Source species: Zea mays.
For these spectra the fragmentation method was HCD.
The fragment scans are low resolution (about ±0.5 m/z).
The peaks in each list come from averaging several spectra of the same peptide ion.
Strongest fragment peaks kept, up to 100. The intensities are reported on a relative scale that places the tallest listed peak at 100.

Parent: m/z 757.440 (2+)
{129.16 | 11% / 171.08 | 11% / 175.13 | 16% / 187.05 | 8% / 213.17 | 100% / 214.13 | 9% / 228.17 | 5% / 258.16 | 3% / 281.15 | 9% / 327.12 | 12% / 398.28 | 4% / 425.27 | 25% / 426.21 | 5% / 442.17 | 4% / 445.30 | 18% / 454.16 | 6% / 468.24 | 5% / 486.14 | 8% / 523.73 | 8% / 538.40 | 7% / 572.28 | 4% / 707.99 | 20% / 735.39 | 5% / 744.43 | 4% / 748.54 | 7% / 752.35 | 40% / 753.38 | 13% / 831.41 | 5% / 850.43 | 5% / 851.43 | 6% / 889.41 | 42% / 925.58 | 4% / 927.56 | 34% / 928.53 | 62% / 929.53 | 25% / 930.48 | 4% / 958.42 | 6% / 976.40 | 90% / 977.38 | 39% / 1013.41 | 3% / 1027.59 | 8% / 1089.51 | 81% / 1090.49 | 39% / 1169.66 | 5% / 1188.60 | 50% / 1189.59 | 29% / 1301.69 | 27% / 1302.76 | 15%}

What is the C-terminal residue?
Arginine (R)

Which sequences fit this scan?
{"VLIVLSHYLETAR": "high, 99%"}

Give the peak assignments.
m/z 213.17: b2
m/z 976.40: y8
m/z 1089.51: y9
m/z 1188.60: y10
m/z 889.41: y7
m/z 752.35: y6
m/z 1090.49: y9 isotope
m/z 977.38: y8 isotope
m/z 1189.59: y10 isotope
m/z 1301.69: y11
m/z 425.27: b4
m/z 707.99: y12++
m/z 445.30: y7++
m/z 175.13: y1
m/z 1302.76: y11 isotope
m/z 753.38: y6 isotope
m/z 748.54: parent-H2O++
m/z 538.40: b5
m/z 958.42: y8-H2O
m/z 735.39: y6-NH3
m/z 426.21: b4 isotope
m/z 228.17: y2-H2O
m/z 744.43: b7-H2O
m/z 925.58: b8
m/z 572.28: y5-NH3

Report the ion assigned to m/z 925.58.
That's b8 at m/z 925.58, in other words the first 8 residues (VLIVLSHY), charge 1+.